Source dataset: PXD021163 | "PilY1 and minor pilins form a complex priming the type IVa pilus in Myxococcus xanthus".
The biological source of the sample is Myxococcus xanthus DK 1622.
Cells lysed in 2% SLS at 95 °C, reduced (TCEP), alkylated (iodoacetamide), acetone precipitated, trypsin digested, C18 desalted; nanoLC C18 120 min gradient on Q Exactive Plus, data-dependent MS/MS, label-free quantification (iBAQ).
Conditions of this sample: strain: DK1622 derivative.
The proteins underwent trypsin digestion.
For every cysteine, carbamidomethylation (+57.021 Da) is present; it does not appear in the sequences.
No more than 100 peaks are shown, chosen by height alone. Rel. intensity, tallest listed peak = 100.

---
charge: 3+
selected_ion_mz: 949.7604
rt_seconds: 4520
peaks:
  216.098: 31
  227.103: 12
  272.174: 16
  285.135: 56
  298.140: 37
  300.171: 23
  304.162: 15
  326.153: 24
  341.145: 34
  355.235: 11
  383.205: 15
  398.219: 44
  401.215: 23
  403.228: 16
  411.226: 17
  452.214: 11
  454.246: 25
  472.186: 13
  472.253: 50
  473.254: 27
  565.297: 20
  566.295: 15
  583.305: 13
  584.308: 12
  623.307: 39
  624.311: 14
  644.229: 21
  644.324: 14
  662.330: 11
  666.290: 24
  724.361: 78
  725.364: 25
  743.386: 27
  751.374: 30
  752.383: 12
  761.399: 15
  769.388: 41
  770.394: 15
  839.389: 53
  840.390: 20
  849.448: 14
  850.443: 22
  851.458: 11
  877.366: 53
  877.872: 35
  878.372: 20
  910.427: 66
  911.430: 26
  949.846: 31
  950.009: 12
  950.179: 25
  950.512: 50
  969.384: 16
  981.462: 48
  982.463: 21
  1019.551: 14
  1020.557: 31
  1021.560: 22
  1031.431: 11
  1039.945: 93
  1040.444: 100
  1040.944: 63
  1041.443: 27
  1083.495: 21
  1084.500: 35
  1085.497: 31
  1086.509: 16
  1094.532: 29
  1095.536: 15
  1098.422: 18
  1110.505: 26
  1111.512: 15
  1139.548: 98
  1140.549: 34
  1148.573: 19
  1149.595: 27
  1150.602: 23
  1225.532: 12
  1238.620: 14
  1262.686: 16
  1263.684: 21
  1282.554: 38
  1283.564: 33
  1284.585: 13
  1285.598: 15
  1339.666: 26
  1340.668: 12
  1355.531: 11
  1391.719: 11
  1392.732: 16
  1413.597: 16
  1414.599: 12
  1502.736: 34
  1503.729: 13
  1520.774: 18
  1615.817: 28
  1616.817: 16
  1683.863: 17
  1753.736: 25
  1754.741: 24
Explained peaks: 304.162 = y(2); 403.228 = y(3); 623.307 = y(5); 724.361 = y(6); 839.389 = y(7); 910.427 = y(8); 981.462 = y(9); 1110.505 = y(10); 1225.532 = y(11); 1282.554 = y(12); 1413.597 = y(13); 1753.736 = y(17); 877.366 = y(17)²⁺; 1039.945 = y(20)²⁺; 300.171 = b(2); 401.215 = b(3); 472.253 = b(4); 769.388 = b(7); 1094.532 = b(10); 383.205 = b(3)-H2O; 454.246 = b(4)-H2O; 751.374 = b(7)-H2O; 272.174 = a(2); 227.103 = internal PE; 298.140 = internal APE; 326.153 = internal PPM; 341.145 = internal PGGE; 472.186 = internal PGGEM; 473.254 = b(4) M+1; 624.311 = y(5) M+1; 725.364 = y(6) M+1; 752.383 = b(7)-H2O M+1; 770.394 = b(7) M+1; 840.390 = y(7) M+1; 877.872 = y(17)²⁺ M+1; 878.372 = y(17)²⁺ M+2; 911.430 = y(8) M+1; 982.463 = y(9) M+1; 1040.444 = y(20)²⁺ M+1; 1040.944 = y(20)²⁺ M+2; 1041.443 = y(20)²⁺ M+3; 1095.536 = b(10) M+1; 1111.512 = y(10) M+1; 1283.564 = y(12) M+1; 1414.599 = y(13) M+1; 1754.741 = y(17) M+1
Possible peptides:
#1 LWTAPEAPPMPGGEMGDEAADTGYVER 0.99
Modified residues: none
Calculated mass: 2846.2527 Da
Bond coverage: 16 of 26
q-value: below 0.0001
From protein: Metallophosphoesterase (MXAN_0344, Q1DFF5)
Taxon: Myxococcus xanthus
Measured neutral mass: 2846.259 Da
Probable second peptide in the scan: FHLYTVPGQVFYDASR, 2+, precursor 950.47. Ions: 285.135 = b(2); 398.219 = b(3); 662.330 = b(5); 761.399 = b(6); 1139.548 = y(10); 1238.620 = y(11); 1339.666 = y(12); 1615.817 = y(14)